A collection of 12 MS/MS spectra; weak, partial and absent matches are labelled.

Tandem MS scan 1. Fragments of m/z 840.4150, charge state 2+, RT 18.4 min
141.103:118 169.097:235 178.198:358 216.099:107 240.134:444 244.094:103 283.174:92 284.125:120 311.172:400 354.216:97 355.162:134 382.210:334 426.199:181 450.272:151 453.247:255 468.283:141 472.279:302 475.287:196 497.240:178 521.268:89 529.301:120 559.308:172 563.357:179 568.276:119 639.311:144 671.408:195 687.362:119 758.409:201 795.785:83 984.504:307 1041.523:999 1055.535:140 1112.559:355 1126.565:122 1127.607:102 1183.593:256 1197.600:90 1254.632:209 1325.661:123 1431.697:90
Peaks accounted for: 472.279 (y(4)), 559.308 (y(5) +S), 687.362 (y(7) +GA), 758.409 (y(8) +A), 1041.523 (y(10) +PE[Carbamidomethyl]), 521.268 (y(10) 2+), 1112.559 (y(11) +A), 1183.593 (y(12) +A), 1254.632 (y(13) +A), 1325.661 (y(14) +A), 284.125 (b(3) +GEP), 355.162 (b(4) +A), 426.199 (b(5) +A), 497.240 (b(6) +A), 568.276 (b(7) +A), 639.311 (b(8) +A), 141.103 (internal-PA-CO), 169.097 (internal-PA), 216.099 (internal-GAS), 240.134 (internal-PAA), 311.172 (internal-PAAA), 382.210 (internal-PAAAA), 453.247 (internal-PAAAAA)
ID: GEPAAAAAPE[Carbamidomethyl]AGASPVEK
Confidence: moderate
Precursor neutral mass: 1678.815 Da

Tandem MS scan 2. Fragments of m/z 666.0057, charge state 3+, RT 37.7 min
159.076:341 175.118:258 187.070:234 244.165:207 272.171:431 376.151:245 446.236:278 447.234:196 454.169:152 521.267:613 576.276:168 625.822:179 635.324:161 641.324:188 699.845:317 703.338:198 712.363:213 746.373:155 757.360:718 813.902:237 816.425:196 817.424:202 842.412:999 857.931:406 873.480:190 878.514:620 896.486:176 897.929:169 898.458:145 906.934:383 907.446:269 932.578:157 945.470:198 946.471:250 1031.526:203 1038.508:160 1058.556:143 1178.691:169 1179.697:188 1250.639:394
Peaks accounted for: 641.324 (y(5)), 712.363 (y(6) +A), 896.486 (y(8) +AL), 1250.639 (y(11) +PEQ), 625.822 (y(11) 2+), 746.373 (b(6))
ID: [Carbamidomethyl]-LPYDVTPEQALAHEEVK
Confidence: very low
Not ruled out: LPYD[Carbamidomethyl]VTPEQALAHEEVK (very low)
Precursor neutral mass: 1994.995 Da

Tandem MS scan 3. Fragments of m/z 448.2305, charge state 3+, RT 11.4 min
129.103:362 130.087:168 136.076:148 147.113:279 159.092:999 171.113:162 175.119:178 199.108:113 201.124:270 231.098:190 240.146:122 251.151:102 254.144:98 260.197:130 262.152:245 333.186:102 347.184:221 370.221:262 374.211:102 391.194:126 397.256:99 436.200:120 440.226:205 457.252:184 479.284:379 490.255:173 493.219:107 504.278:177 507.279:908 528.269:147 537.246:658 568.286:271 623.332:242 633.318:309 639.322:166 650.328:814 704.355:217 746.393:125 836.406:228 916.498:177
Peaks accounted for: 175.119 (y(1) +R), 262.152 (y(2) +S), 436.200 (y(3) +C[Propionamide]), 537.246 (y(4) +T), 650.328 (y(5) +L), 836.406 (y(6) +W), 370.221 (b(3) +RVN), 507.279 (b(4) +H), 254.144 (b(4) 2+), 347.184 (b(5) 2+ +W), 490.255 (b(4)-NH3), 479.284 (a(4)), 159.092 (immonium W)
ID: RVNHWLTC[Propionamide]SR
Confidence: moderate
Precursor neutral mass: 1341.670 Da

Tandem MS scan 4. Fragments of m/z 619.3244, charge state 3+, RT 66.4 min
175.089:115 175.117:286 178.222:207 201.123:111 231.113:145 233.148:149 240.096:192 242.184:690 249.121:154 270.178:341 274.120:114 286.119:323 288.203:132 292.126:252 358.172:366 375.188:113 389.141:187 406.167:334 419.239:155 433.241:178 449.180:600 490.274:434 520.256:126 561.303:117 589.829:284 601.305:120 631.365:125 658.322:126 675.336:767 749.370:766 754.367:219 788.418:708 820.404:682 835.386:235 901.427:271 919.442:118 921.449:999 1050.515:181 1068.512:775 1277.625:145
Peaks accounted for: 175.117 (y(1) +R), 288.203 (y(2) +I), 419.239 (y(3) +M), 490.274 (y(4) +A), 749.370 (y(6) +MQ), 375.188 (y(6) 2+), 820.404 (y(7) +A), 921.449 (y(8) +T), 1068.512 (y(9) +F), 270.178 (b(2) +[Carbamidomethyl]-LV), 433.241 (b(3) +Y), 561.303 (b(4) +Q), 675.336 (b(5) +N), 788.418 (b(6) +I), 601.305 (y(5)-NH3), 1050.515 (y(9)-H2O), 1277.625 (y(11)-H2O), 658.322 (b(5)-NH3), 242.184 (a(2)), 249.121 (internal-FT), 292.126 (internal-YQ), 406.167 (internal-YQN)
ID: [Carbamidomethyl]-LVYQNIFTAMQAMIR
Confidence: moderate
Precursor neutral mass: 1854.951 Da

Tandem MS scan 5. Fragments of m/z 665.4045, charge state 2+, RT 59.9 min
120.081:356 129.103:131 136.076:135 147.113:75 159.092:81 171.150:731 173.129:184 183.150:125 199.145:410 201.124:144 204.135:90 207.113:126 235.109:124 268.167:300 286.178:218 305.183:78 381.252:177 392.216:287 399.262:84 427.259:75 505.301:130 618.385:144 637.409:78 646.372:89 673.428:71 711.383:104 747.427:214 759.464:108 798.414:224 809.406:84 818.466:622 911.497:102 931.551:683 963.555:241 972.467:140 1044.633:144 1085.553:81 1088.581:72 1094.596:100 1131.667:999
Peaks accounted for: -
ID: no reliable match
Precursor neutral mass: 1328.794 Da

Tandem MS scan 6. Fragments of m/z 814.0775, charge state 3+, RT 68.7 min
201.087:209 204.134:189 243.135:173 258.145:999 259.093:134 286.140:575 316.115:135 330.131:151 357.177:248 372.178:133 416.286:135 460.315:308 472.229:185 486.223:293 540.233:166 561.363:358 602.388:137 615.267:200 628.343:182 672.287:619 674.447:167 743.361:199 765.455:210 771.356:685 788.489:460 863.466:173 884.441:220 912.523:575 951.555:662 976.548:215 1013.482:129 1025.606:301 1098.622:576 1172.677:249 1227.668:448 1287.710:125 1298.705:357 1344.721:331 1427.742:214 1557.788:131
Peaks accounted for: 460.315 (y(4)), 561.363 (y(5) +T), 674.447 (y(6) +I), 788.489 (y(7) +N), 951.555 (y(8) +Y), 1098.622 (y(9) +F), 1227.668 (y(10) +E), 1298.705 (y(11) +A), 1427.742 (y(12) +E), 286.140 (b(2) +D[Carbamidomethyl]L), 357.177 (b(3) +A), 486.223 (b(4) +E), 615.267 (b(5) +E), 672.287 (b(6) +G), 771.356 (b(7) +V), 884.441 (b(8) +L), 1013.482 (b(9) +E), 258.145 (a(2)), 743.361 (a(7)), 201.087 (internal-AE), 243.135 (internal-LE), 259.093 (internal-EE), 316.115 (internal-EEG), 330.131 (internal-AEE), 372.178 (internal-LEE)
ID: D[Carbamidomethyl]LAEEGVLEEAEFYNITSLIK
Confidence: very low
Not ruled out: [Carbamidomethyl]-DLAEEGVLEEAEFYNITSLIK (very low)
Precursor neutral mass: 2439.211 Da

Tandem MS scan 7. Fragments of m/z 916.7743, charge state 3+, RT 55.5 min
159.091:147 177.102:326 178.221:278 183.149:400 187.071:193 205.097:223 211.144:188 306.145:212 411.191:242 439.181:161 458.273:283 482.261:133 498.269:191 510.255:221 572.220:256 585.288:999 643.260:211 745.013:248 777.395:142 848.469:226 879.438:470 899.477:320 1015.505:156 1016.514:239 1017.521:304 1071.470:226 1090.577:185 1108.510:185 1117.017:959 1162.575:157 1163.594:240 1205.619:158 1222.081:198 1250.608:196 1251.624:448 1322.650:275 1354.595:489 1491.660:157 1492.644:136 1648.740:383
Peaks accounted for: 585.288 (y(5)), 1071.470 (y(10)), 1354.595 (y(12) +PW), 1491.660 (y(13) +H), 1117.017 (y(20) 2+), 1222.081 (y(22) 2+ +PI), 205.097 (b(2) +GF), 306.145 (b(3) +T), 1108.510 (y(20)-NH3 2+), 498.269 (b(5)-H2O), 177.102 (a(2)), 439.181 (internal-PPED), 159.091 (immonium W)
ID: GFTPIPGTIEMLHPWNN[Deamidated]EGAPPEDK
Confidence: low
Not ruled out: GFTPIPGTIEMLHPWN[Deamidated]NEGAPPEDK (low)
From protein: Desmoglein-2 (DSG2, Q14126) | Precursor neutral mass: 2747.301 Da

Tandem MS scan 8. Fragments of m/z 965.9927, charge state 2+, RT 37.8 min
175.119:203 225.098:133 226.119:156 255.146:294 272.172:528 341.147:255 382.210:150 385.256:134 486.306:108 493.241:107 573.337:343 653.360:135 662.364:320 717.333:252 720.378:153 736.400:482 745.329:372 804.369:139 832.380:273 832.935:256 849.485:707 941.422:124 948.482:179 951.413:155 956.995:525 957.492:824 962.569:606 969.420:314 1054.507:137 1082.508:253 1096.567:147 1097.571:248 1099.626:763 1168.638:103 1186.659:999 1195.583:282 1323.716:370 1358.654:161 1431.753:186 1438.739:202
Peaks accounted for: 175.119 (y(1) +R), 272.172 (y(2) +P), 385.256 (y(3) +I), 486.306 (y(4) +T), 573.337 (y(5) +S), 736.400 (y(6) +Y), 849.485 (y(7) +L), 962.569 (y(8) +L), 1099.626 (y(9) +H), 1186.659 (y(10) +S), 1323.716 (y(11) +H), 662.364 (y(11) 2+), 1438.739 (y(12) +D), 493.241 (b(5)), 745.329 (b(7) +DH), 969.420 (b(9) +SH), 1082.508 (b(10) +L), 1195.583 (b(11) +L), 1358.654 (b(12) +Y), 255.146 (y(2)-NH3), 1168.638 (y(10)-H2O), 653.360 (y(11)-H2O 2+), 951.413 (b(9)-H2O), 717.333 (a(7)), 941.422 (a(9)), 1054.507 (a(10)), 956.995 (precursor-H2O 2+), 225.098 (internal-HS), 226.119 (internal-PQ), 341.147 (internal-PQD), 957.492 (precursor-H2O 2+ M+1)
ID: LN[Ammonia-loss]GPQDHSHLLYSTIPR
Confidence: low
Not ruled out: LNGPQ[Ammonia-loss]DHSHLLYSTIPR (very low)
Precursor neutral mass: 1929.971 Da

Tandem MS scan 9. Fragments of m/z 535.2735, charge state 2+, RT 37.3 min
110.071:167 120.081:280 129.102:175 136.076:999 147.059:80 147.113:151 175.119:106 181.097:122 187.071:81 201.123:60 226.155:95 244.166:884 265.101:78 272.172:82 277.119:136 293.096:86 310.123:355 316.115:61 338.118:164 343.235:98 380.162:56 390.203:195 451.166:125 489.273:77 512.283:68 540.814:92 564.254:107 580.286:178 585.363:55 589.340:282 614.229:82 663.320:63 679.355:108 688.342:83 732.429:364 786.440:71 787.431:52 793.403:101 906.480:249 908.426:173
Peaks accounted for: 147.113 (y(1) +K), 244.166 (y(2) +P), 343.235 (y(3) +V), 585.363 (y(5) +EI), 732.429 (y(6) +F), 906.480 (y(7) +C[Propionamide]), 338.118 (b(2) +YC[Propionamide]), 614.229 (b(4) +FE), 129.102 (y(1)-H2O), 226.155 (y(2)-H2O), 310.123 (a(2)), 277.119 (internal-FE), 390.203 (internal-FEI), 451.166 (internal-C[Propionamide]FE), 489.273 (internal-FEIV), 564.254 (internal-C[Propionamide]FEI), 120.081 (immonium F), 136.076 (immonium Y)
ID: YC[Propionamide]FEIVPK
Confidence: high
Modifications: propionamide on C2 | Monoisotopic mass: 1068.5314 Da | From protein: Receptor-type tyrosine-protein phosphatase eta (PTPRJ, Q12913) | Precursor neutral mass: 1068.532 Da | Residues whose order the peaks leave open: none

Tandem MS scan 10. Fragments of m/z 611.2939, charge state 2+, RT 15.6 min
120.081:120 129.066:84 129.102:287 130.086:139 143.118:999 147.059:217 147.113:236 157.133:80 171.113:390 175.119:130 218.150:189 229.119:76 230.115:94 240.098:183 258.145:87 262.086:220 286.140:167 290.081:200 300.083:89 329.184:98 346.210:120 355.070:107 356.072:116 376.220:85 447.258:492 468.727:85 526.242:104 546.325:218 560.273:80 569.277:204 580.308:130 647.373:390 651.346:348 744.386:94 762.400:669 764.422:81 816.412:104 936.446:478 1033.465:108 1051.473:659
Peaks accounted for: 147.113 (y(1) +K), 218.150 (y(2) +A), 346.210 (y(3) +Q), 447.258 (y(4) +T), 546.325 (y(5) +V), 647.373 (y(6) +T), 762.400 (y(7) +D), 936.446 (y(8) +C[Propionamide]), 468.727 (y(8) 2+), 1051.473 (y(9) +D), 526.242 (y(9) 2+), 171.113 (b(2) +GL), 286.140 (b(3) +D), 129.102 (y(1)-H2O), 130.086 (y(1)-NH3), 329.184 (y(3)-NH3), 744.386 (y(7)-H2O), 1033.465 (y(9)-H2O), 143.118 (a(2)), 258.145 (a(3)), 229.119 (internal-LD), 230.115 (internal-TQ), 262.086 (internal-DC[Propionamide]-CO), 290.081 (internal-DC[Propionamide])
ID: GLDC[Propionamide]DTVTQAK
Confidence: high
Modifications: propionamide on C4 | Monoisotopic mass: 1220.5707 Da | From protein: Plexin-A1 (PLXNA1, Q9UIW2) | Precursor neutral mass: 1220.573 Da | Residues whose order the peaks leave open: G1-L2

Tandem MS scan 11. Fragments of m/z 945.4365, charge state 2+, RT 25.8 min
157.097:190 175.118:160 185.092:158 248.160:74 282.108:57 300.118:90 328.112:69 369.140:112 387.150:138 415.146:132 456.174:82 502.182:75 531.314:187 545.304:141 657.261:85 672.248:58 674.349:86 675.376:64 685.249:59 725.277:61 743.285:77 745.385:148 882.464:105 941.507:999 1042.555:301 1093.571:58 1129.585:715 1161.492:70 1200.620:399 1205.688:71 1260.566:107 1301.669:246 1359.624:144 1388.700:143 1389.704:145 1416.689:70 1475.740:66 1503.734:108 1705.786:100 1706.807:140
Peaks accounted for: 175.118 (y(1) +R), 545.304 (y(4) +QIE), 674.349 (y(5) +E), 745.385 (y(6) +A), 941.507 (y(8) +PV), 1042.555 (y(9) +T), 1129.585 (y(10) +S), 1200.620 (y(11) +A), 1301.669 (y(12) +T), 1388.700 (y(13) +S), 1475.740 (y(14) +S), 1705.786 (y(16) +S[Formyl]D), 185.092 (b(2) +SP), 300.118 (b(3) +S[Formyl]), 415.146 (b(4) +D), 502.182 (b(5) +S), 282.108 (b(3)-H2O), 672.248 (b(7)-H2O), 743.285 (b(8)-H2O), 157.097 (a(2)), 387.150 (a(4)), 328.112 (internal-PS[Formyl]D), 1389.704 (y(13) M+1)
ID: SPS[Formyl]DSSTASTPVAEQIER
Confidence: low
Not ruled out: SPSDS[Formyl]STASTPVAEQIER (very low); SPSDSS[Formyl]TASTPVAEQIER (very low)
From protein: Drebrin (DBN1, Q16643) | Precursor neutral mass: 1888.858 Da

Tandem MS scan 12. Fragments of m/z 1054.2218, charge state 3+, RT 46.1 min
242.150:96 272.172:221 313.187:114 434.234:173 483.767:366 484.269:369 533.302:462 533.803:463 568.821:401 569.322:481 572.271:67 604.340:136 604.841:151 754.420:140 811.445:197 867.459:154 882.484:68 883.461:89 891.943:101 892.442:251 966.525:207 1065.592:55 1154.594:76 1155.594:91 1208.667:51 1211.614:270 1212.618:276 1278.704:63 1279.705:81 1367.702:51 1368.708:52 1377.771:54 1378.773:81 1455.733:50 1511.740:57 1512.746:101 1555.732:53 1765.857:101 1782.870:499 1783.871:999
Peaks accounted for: 272.172 (y(2) +PR), 754.420 (y(8)), 811.445 (y(9) +G), 882.484 (y(10) +A), 1154.594 (y(14)), 1211.614 (y(15) +G), 1367.702 (y(17) +GV), 1511.740 (y(19) +GS), 1782.870 (y(22) +PSS), 891.943 (y(22) 2+), 484.269 (b(10) 2+), 533.803 (b(11) 2+ +V), 569.322 (b(12) 2+ +A), 1208.667 (b(13) +A), 604.841 (b(13) 2+), 1279.705 (b(14) +A), 1378.773 (b(15) +V), 1765.857 (y(22)-NH3), 966.525 (b(22)-H2O 2+), 242.150 (internal-AAV), 313.187 (internal-SKP), 1155.594 (y(14) M+1), 1212.618 (y(15) M+1), 1368.708 (y(17) M+1), 1512.746 (y(19) M+1), 1783.871 (y(22) M+1)
ID: [Carbamyl]-AASKPVEAAVVAAAVPSSGSGVGGGGTAGPGTGGLPR
Confidence: very low
Precursor neutral mass: 3159.644 Da

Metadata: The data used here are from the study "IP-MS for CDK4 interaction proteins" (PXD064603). organism=Homo sapiens. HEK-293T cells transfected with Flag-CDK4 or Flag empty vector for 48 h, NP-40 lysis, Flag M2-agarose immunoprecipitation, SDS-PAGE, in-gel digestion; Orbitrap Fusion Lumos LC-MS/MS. Conditions of this sample: strain: HEK-293T; material: cells; genotype: Flag empty vector; treatment: anti-Flag immunoprecipitation; time: 48 h after transfection; extract: Flag M2-agarose pull-down, SDS-PAGE. Protease for the digest: trypsin. Recorded with HCD fragmentation (instrument: Orbitrap Fusion Lumos).